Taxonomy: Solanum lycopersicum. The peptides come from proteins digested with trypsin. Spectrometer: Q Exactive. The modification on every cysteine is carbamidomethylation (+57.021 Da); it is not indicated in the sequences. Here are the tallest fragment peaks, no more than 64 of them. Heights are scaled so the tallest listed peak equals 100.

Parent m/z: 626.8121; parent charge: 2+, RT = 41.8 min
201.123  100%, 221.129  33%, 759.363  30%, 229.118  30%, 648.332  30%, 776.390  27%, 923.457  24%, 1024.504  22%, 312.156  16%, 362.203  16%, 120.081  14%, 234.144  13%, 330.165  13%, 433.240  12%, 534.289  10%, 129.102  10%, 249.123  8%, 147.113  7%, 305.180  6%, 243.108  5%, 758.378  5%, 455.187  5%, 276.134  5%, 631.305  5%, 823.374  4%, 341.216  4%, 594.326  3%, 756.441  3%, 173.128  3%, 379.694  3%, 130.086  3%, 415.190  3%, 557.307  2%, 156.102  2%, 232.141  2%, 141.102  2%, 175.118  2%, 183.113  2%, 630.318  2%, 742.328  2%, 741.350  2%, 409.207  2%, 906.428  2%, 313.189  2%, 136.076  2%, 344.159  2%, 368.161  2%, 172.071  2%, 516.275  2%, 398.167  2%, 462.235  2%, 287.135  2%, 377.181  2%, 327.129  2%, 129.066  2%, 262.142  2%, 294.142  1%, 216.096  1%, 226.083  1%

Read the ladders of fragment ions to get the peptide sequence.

For the precursor at m/z 626.8121 in charge state 2+, the neutral mass is 1251.610 Da.

In the y series, reading runs from the C-terminus and begins at water plus a proton (19.018):
y1 147.113: +128.095 = K
y2 234.144: +87.031 = S
y3 305.180: +71.036 = A
y4 362.203: +57.023 = G
y5 433.240: +71.037 = A
y6 534.289: +101.049 = T
y7 648.332: +114.043 = N
y8 776.390: +128.058 = Q
y9 923.457: +147.067 = F
y10 1024.504: +101.047 = T
End of the y ladder to MH+: 228.11 = possibly D + L/I, or E + V, or M + P

b series, read from the N-terminus, beginning at a proton (1.007):
b2 229.118: +228.111 = possibly D + L/I, or E + V, or M + P
b3 330.165: +101.047 = T

Putting the steps together: {228.111}TFQNTAGASK. This is not a full sequence.

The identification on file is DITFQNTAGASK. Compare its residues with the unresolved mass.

DI weighs 228.111, for the gap of 228.111.
Calculated mass 1251.610 Da; observed 1251.610 Da.

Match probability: 99%
Matched peaks: {"147.113": "y1 +K", "234.144": "y2 +S", "305.180": "y3 +A", "362.203": "y4 +G", "433.240": "y5 +A", "534.289": "y6 +T", "648.332": "y7 +N", "776.390": "y8 +Q", "923.457": "y9 +F", "462.235": "y9 2+", "1024.504": "y10 +T", "229.118": "b2 +DI", "330.165": "b3 +T", "129.102": "y1-H2O", "130.086": "y1-NH3", "516.275": "y6-H2O", "630.318": "y7-H2O", "631.305": "y7-NH3", "758.378": "y8-H2O", "759.363": "y8-NH3", "379.694": "y8-H2O 2+", "906.428": "y9-NH3", "312.156": "b3-H2O", "201.123": "a2", "129.066": "internal-AG", "216.096": "internal-NT", "221.129": "internal-TF-CO", "243.108": "internal-QN", "249.123": "internal-TF", "276.134": "internal-FQ", "287.135": "internal-NTA", "344.159": "internal-QNT", "377.181": "internal-TFQ", "415.190": "internal-QNTA", "120.081": "immonium F"}